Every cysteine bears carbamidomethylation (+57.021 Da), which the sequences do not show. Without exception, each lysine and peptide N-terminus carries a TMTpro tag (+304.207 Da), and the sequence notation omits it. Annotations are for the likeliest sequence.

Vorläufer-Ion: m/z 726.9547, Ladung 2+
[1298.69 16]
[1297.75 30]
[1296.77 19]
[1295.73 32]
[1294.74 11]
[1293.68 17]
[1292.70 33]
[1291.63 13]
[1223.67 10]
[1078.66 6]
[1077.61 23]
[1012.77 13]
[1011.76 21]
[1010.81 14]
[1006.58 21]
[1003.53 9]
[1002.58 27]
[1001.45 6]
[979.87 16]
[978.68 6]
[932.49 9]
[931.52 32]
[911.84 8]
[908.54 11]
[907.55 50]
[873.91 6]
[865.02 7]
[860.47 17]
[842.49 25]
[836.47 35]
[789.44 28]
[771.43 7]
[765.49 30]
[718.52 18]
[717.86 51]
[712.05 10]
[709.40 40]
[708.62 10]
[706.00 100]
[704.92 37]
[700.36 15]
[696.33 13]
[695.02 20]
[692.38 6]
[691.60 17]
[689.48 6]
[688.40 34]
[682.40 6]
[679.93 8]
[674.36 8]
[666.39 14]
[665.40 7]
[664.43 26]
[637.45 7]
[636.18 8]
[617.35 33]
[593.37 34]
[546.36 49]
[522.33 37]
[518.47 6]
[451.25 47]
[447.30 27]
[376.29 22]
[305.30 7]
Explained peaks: b1+ = 376.29, b2+ = 447.30, y1+ = 451.25, a3+ = 518.47, y2+ = 522.33, b3+ = 546.36, y3+ = 593.37, b4+ = 617.35, y4+ = 664.43, y4+ iso1 = 665.40, b5+ = 688.40, b5+ iso1 = 689.48, parent-H2O++ = 717.86, y5+ = 765.49, b6-H2O+ = 771.43, b6+ = 789.44, y6+ = 836.47, b7-H2O+ = 842.49, b7+ = 860.47, y7+ = 907.55, y7+ iso1 = 908.54, b8+ = 931.52, b8+ iso1 = 932.49, b9+ = 1002.58, b9+ iso1 = 1003.53, y8+ = 1006.58, y9+ = 1077.61, y9+ iso1 = 1078.66
Putative peptide: AAVAATAAAK - 0.99
Chemical formula: C52[13C]14H115N13[15N]4O18; Monoisotopic mass: 1451.8957 Da; Intensity explained: 53%; Bond coverage: 9 of 9; Order taken from the database: none

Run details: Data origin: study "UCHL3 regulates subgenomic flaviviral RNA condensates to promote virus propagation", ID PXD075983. Organism(s): Homo sapiens. Conditions of this sample: strain: HEK293; material: streptavidin pulldown of cell lysate; extract: biotinylated proteins (BASU proximity labelling, streptavidin enrichment); mixed conditions: ZIKV sfRNA-BoxB or control RNA motif, Zika virus or mock infection. The proteins had been digested by trypsin. Data were collected with CID fragmentation on Q Exactive HF. Expect fragment mass errors of up to 0.5 m/z.